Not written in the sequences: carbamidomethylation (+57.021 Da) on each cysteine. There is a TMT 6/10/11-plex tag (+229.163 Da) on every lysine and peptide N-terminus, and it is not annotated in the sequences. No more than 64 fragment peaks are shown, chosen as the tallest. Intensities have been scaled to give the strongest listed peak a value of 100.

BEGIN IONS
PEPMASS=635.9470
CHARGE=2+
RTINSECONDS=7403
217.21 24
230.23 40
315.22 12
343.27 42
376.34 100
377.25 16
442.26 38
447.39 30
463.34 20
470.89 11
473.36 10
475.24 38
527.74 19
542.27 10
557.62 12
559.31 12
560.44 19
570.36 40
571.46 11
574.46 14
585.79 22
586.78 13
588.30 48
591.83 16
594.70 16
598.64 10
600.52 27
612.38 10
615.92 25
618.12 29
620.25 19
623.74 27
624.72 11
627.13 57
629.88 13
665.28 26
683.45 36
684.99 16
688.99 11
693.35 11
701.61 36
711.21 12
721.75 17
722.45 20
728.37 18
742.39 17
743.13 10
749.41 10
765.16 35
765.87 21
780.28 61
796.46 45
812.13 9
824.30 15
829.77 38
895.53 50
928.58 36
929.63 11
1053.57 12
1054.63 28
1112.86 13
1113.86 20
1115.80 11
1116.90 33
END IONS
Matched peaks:
y1	376.34
y2	475.24
y3	588.30
y4	701.61
y6	928.58
b1	343.27
b3	570.36
b4	683.45
b5	796.46
b6	895.53
a1	315.22
a3	542.27
prec-H2O 2+	627.13
y1 iso1	377.25
b3 iso1	571.46
y6 iso1	929.63
Candidate peptides:
#1 INLLIVK	95%
Mods: only the fixed ones; Chemical formula: C55[13C]8H113N11[15N]2O13; Theoretical neutral mass: 1269.8790 Da; Share of listed intensity explained: 38%; Cleavages seen: 5 of 6; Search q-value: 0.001; Protein: Serine/threonine-protein kinase 4 (PAPYR_4409, A0ABQ8UKB5); Location: 635-641; Neutral mass: 1269.879 Da

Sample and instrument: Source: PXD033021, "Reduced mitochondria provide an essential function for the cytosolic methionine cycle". The sample is from Paratrimastix pyriformis. Conditions of this sample: material: cells; tmt channels: differential centrifugation subcellular fractions (LOPIT). Digested with trypsin. Data were collected with CID fragmentation on Orbitrap Fusion. Expect fragment mass errors of up to 0.5 m/z.